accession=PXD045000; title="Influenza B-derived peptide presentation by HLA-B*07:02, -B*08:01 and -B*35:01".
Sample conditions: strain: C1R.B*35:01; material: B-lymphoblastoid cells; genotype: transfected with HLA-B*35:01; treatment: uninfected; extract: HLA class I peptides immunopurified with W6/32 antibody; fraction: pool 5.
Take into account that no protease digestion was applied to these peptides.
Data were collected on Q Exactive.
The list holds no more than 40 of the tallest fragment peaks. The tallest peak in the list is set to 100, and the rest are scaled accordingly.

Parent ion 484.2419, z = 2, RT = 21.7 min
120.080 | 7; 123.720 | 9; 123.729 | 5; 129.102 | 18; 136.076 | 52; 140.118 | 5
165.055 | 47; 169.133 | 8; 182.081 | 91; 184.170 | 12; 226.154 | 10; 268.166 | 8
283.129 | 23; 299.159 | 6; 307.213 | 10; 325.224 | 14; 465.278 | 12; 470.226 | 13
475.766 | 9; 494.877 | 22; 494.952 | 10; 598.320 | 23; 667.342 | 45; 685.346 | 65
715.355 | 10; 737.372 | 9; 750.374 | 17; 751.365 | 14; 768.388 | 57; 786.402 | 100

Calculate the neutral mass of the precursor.
Applying (m/z − 1.00728) × 2 yields 966.469 Da.

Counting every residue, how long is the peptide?
9 amino acid residues.

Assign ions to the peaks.
- 786.40: b8
- 182.08: y1
- 685.35: b7
- 768.39: b8-H2O
- 136.08: Imm-Y
- 667.34: b7-H2O
- 598.32: b6
- 283.13: y2
- 325.22: b3
- 470.23: int. PVASD
- 465.28: b5-H2O
- 307.21: b3-H2O
- 226.15: b2
- 268.17: int. PVA

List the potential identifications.
KPVASDSTY
Probability: 0.99

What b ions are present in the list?
b2, b3, b6, b7 and b8.

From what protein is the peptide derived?
Eukaryotic translation initiation factor 2A (EIF2A, Q9BY44), residues 354 to 362.

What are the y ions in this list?
y1 and y2.

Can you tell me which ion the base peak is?
The signal at m/z 786.402 is annotated b8: the first 8 residues (KPVASDST), charge 1+.